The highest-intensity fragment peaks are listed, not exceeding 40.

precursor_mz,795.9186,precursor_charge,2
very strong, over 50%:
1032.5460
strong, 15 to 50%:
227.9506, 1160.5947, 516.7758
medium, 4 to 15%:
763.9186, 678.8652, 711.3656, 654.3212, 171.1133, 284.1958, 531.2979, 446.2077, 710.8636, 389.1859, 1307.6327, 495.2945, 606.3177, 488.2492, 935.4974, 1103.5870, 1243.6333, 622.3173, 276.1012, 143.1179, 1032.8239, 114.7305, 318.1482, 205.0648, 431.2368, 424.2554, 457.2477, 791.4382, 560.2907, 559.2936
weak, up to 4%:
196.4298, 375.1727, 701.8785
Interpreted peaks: 606.3177 y6, 791.4382 y8, 935.4974 y10, 1032.5460 y11, 516.7758 y11^2, 1103.5870 y12, 1160.5947 y13, 1307.6327 y14, 654.3212 y14^2, 710.8636 y15^2, 171.1133 b2, 284.1958 b3, 431.2368 b4, 488.2492 b5, 559.2936 b6, 531.2979 y5-18, 1243.6333 y14-64, 678.8652 y15-64^2, 424.2554 b5-64, 495.2945 b6-64, 143.1179 a2, 763.9186 precursor-64^2, 205.0648 int. M[Oxidation]G, 276.1012 int. M[Oxidation]GA, 318.1482 int. IM[Oxidation]G, 389.1859 int. IM[Oxidation]GA, 711.3656 y15^2 isotope
Putative peptide: AVIM[Oxidation]GAPGSGKGTVSSR
Estimated probability: 99%
Calculated mass: 1589.8195 Da | Cleavages seen: 8 of 16 | Measured neutral mass: 1589.823 Da

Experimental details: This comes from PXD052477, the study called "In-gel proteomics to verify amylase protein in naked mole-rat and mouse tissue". Species in the dataset: Mus musculus and Heterocephalus glaber. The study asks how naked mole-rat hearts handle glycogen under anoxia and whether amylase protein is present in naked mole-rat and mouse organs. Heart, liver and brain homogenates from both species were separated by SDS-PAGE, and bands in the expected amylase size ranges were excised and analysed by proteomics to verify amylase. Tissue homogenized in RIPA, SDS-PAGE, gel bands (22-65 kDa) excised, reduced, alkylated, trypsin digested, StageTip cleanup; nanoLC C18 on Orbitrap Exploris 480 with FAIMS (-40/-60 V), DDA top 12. Recorded for this sample: extract: in-gel tryptic digest. For digestion, trypsin was used. Which instrument and fragmentation? Orbitrap Exploris 480 and HCD.